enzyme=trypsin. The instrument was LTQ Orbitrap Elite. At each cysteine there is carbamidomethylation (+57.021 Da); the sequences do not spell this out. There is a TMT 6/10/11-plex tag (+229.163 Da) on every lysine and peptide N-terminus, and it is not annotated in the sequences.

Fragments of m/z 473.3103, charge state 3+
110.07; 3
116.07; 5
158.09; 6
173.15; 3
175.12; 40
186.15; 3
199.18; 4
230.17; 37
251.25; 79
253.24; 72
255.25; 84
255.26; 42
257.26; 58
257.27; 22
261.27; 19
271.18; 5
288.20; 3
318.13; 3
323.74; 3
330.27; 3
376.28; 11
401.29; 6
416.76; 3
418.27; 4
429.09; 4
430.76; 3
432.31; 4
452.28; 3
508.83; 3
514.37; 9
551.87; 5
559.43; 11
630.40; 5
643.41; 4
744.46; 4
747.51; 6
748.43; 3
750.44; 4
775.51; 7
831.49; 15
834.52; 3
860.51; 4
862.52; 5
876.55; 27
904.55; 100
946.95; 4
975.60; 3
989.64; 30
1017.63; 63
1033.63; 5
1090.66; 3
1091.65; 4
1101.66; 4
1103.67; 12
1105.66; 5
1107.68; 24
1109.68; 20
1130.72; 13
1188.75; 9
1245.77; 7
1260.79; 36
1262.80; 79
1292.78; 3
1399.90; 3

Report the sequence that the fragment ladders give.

The precursor has m/z 473.3103 and charge 3+, which gives a neutral mass of 1416.909 Da.

y ladder as read from the C-terminus, with water plus a proton (19.018) as the base:
y1 175.12: +156.10 = R
y2 288.20: +113.08 = L/I
y3 401.29: +113.09 = L/I
y4 514.37: +113.08 = L/I
y5 643.41: +129.04 = E
y6 744.46: +101.05 = T
y7 831.49: +87.03 = S
Remaining mass between the last y ion and MH+: 586.43 = K(+229.16) with the terminal +229.16

Here is the b series, read from the N-terminus and starting from a proton (1.007):
b 775.51: +774.50 = an open gap
b 904.55: +129.04 = E
b 1017.63: +113.08 = L/I
b 1130.72: +113.09 = L/I
From the last b ion to the whole peptide (MH+, less water): 269.19 = a gap (could be L/I + R, in either order)

The assignment is KSTELLIR, and calculation gives its mass as 1416.907 Da. The mass differences alone cannot distinguish L from I.

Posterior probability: 0.99
Ion assignments: y1-17 at 158.09, y1 at 175.12, whole tag at 230.17, y2-17 at 271.18, y2 at 288.20, STE internal at 318.13, y3 at 401.29, y4 at 514.37, a1 at 559.43, y5 at 643.41, y6 at 744.46, a3 at 747.51, b3 at 775.51, y7 at 831.49, a4 at 876.55, b4 at 904.55, a5 at 989.64, b5 at 1017.63, b6 at 1130.72